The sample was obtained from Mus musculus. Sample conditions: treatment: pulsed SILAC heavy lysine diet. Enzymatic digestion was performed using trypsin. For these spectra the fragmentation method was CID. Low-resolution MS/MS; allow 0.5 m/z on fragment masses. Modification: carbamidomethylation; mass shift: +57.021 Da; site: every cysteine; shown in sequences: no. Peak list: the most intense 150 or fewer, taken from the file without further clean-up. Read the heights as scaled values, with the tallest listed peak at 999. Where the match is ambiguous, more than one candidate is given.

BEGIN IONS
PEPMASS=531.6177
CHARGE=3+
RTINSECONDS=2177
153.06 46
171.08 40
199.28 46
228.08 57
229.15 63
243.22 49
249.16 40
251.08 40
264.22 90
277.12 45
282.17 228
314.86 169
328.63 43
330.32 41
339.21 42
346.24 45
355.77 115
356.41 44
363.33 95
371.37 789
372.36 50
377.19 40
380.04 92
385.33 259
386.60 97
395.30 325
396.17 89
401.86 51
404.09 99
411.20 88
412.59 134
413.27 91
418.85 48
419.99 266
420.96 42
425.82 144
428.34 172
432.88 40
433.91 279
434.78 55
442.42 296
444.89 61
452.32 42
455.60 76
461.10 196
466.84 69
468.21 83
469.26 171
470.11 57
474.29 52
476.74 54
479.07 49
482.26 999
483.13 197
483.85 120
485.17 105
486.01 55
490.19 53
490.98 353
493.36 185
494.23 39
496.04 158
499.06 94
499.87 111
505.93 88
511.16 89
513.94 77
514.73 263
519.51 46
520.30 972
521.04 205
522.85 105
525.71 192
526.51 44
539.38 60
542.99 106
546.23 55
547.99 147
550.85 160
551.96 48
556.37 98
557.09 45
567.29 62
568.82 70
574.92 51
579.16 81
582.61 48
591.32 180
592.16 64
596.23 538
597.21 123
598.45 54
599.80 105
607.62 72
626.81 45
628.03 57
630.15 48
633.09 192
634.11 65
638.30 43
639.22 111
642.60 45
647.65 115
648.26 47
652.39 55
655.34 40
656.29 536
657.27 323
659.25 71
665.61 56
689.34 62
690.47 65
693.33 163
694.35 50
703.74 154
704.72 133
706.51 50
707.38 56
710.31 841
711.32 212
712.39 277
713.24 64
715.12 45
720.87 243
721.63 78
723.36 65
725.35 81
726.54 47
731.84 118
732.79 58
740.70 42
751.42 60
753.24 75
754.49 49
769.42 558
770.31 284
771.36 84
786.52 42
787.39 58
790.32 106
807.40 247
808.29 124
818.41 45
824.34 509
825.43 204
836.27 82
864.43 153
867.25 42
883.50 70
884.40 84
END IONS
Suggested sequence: LEHLYLNNNSIEK[+6.0201]
Probability correct: 0.99
Other candidates: none
Mods: a heavy SILAC label on K13
Molecular formula: C64[13C]6H111N19O23
Monoisotopic mass: 1591.8301 Da
Matched intensity: 36%
Bonds covered: 9 of 12
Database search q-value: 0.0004
Protein match: Prolargin (Prelp, Q9JK53)
Position in protein: 309-321
Organism: Mus musculus
Order taken from the database: L1-L4
What each peak is: 153.06 = y1; 282.17 = y2; 355.77 = y6++; 385.33 = b6++; 395.30 = y3; 396.17 = y3 M+1; 412.59 = y7++; 442.42 = b7++; 469.26 = y8++; 482.26 = y4; 483.13 = y4 M+1; 550.85 = y9++; 556.37 = b9++; 596.23 = y5; 597.21 = y5 M+1; 599.80 = b10++; 656.29 = b5 or b11++; 710.31 = y6; 711.32 = y6 M+1; 720.87 = b12++; 769.42 = b6; 770.31 = b6 M+1; 824.34 = y7; 825.43 = y7 M+1; 883.50 = b7